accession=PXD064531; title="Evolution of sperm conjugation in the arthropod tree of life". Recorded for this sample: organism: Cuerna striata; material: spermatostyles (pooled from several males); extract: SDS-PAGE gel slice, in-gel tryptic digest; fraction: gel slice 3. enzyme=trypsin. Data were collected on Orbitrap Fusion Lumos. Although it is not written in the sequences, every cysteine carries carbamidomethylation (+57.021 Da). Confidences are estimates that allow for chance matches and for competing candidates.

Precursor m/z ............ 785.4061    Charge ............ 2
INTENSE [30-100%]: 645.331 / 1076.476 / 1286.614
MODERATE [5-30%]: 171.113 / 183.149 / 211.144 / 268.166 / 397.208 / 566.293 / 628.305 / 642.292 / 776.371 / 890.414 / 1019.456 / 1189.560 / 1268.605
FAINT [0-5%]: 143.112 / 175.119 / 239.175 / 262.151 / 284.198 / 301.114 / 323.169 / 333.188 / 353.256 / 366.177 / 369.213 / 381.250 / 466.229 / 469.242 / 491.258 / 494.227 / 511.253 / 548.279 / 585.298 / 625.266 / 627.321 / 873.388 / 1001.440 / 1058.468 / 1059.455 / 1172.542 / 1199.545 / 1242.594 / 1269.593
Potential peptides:
#1 GLIPLGENMPGGTASR - 99%
Mods: none | Calculated mass: 1568.7981 Da | Bonds covered: 13 of 15 | Precursor neutral mass: 1568.798 Da
Fragment annotation: b2 at 171.113 | y1 at 175.119 | IP-CO internal at 183.149 | IP internal at 211.144 | y2 at 262.151 | PLG internal at 268.166 | b3 at 284.198 | GEN internal at 301.114 | y3 at 333.188 | a4 at 353.256 | b4 at 381.250 | PLGE internal at 397.208 | y5 at 491.258 | PLGEN internal at 511.253 | y6 at 548.279 | y7-H2O at 627.321 | y7-NH3 at 628.305 | PLGENM internal at 642.292 | y7 at 645.331 | y8 at 776.371 | y9-NH3 at 873.388 | y9 at 890.414 | y10-H2O at 1001.440 | y10 at 1019.456 | y11-H2O at 1058.468 | y11-NH3 at 1059.455 | y11 at 1076.476 | y12-NH3 at 1172.542 | y12 at 1189.560 | y13-H2O at 1268.605 | y13-NH3 at 1269.593 | y13 at 1286.614